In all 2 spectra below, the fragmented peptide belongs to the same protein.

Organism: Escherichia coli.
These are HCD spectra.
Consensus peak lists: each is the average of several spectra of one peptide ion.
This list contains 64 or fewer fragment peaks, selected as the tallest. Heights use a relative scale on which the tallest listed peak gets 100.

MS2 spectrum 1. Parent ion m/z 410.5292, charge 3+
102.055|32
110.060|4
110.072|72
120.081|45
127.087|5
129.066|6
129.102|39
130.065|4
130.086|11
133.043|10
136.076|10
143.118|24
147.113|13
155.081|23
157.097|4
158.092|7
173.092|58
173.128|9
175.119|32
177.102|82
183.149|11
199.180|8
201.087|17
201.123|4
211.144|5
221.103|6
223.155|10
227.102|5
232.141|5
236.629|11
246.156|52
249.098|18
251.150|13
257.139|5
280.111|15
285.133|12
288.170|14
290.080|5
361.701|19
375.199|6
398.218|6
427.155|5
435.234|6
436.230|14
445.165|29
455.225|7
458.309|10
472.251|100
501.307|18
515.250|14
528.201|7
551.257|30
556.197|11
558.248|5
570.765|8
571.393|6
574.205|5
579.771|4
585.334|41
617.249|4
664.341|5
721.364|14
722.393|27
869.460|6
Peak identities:
y4+	472.251
imm(H)	110.072
a2+	173.092
y2+	246.156
imm(F)	120.081
y5+	585.334
imm(E)	102.055
y1+	175.119
internal C(cam)FH	445.165
y6+	722.393
y6++	361.701
b2+	201.087
y8++	515.250
internal HL	251.150
internal FH	285.133
y4++	236.629
internal LP-CO	183.149
imm(C(cam))	133.043
internal HL-CO	223.155
y9-H2O++	570.765
y4-NH3+	455.225
y1-NH3+	158.092
y7++	435.234
y3+	375.199
internal FHL	398.218
y7+	869.460
internal PE	227.102
internal EC(cam)FH	574.205
internal EC(cam)	290.080
internal LP	211.144
internal FH-CO	257.139
internal C(cam)FHL	558.248
y9++	579.771
Likeliest peptide: AEC(cam)FHLPEAR (high, 99%)

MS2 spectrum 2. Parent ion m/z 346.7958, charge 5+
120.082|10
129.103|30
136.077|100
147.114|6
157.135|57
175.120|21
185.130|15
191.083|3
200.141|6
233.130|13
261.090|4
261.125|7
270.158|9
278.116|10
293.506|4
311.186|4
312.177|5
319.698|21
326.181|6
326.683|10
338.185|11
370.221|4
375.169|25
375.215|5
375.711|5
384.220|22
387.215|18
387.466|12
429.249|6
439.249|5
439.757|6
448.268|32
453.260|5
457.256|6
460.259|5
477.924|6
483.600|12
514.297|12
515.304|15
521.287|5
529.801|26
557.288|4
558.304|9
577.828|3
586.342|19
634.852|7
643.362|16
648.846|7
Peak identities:
imm(Y)	136.077
a2+	157.135
y7++	448.268
y8++	529.801
internal PYN	375.169
y6++	384.220
y1+	175.120
y5++	319.698
y9++	586.342
y10++	643.362
b2+	185.130
internal PY-CO	233.130
y11+++	483.600
internal YN	278.116
y10-NH3++	634.852
internal PY	261.125
y10+++	429.249
y7-NH3++	439.757
y6-NH3++	375.711
y8-NH3++	521.287
y6-H2O++	375.215
y5-NH3++	311.186
y9-NH3++	577.828
Likeliest peptide: ALPYNLYKEHGIRR (high, 99%)

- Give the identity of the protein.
  Acetate kinase (ackA, P0A6A3).

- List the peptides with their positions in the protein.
  AECFHLPEAR (34-43), ALPYNLYKEHGIRR (165-178).

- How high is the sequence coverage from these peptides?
  The peptides include 24 of the 400 residues of the protein (6%).